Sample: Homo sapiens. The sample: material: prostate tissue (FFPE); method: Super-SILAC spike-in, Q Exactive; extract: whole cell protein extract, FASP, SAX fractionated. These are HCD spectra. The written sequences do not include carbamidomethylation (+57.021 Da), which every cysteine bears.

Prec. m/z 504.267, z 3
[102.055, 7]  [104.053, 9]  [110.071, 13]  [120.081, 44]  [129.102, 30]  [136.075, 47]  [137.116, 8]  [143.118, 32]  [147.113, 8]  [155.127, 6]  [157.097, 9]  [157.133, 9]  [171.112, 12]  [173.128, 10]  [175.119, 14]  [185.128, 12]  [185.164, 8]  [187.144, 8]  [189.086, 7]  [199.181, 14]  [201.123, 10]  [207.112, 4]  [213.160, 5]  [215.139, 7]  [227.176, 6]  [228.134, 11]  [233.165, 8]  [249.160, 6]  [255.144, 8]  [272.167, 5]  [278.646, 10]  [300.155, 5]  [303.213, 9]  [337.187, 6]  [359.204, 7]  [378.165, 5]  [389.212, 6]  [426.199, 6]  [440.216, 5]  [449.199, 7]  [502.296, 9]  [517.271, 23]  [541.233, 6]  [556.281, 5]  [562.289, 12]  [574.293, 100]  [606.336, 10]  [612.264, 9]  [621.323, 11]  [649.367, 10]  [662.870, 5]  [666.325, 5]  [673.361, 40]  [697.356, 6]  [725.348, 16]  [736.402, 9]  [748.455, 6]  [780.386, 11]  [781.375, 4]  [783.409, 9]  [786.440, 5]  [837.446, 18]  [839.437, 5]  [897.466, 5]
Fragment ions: 175.12 -> y(1) | 272.17 -> y(2) | 359.20 -> y(3) | 517.27 -> y(5) | 574.29 -> y(6) | 673.36 -> y(7) | 337.19 -> y(7)++ | 786.44 -> y(8) | 185.13 -> b(2) | 300.16 -> b(3) | 562.29 -> b(5) | 725.35 -> b(6) | 255.14 -> y(2)-NH3 | 556.28 -> y(6)-H2O | 278.65 -> y(6)-H2O++ | 157.13 -> a(2) | 697.36 -> a(6) | 129.10 -> int. VG-CO | 157.10 -> int. VG | 185.16 -> int. IV-CO | 189.09 -> int. TS | 213.16 -> int. IV | 378.17 -> int. DVY | 426.20 -> int. VYY | 440.22 -> int. YYI | 449.20 -> int. ADVY | 541.23 -> int. DVYY | 136.08 -> immonium Y
Hits:
#1 IADVYYIVGGTSPR, high
Molecular formula: C69H107N17O21 | Calculated mass: 1509.7827 Da | Matched intensity: 53% | Backbone bonds with an ion: 10 of 13 | Organism: Homo sapiens | Measured neutral mass: 1509.779 Da | Order not fixed by the main ion series: I1-A2, V4-Y5, G10-T11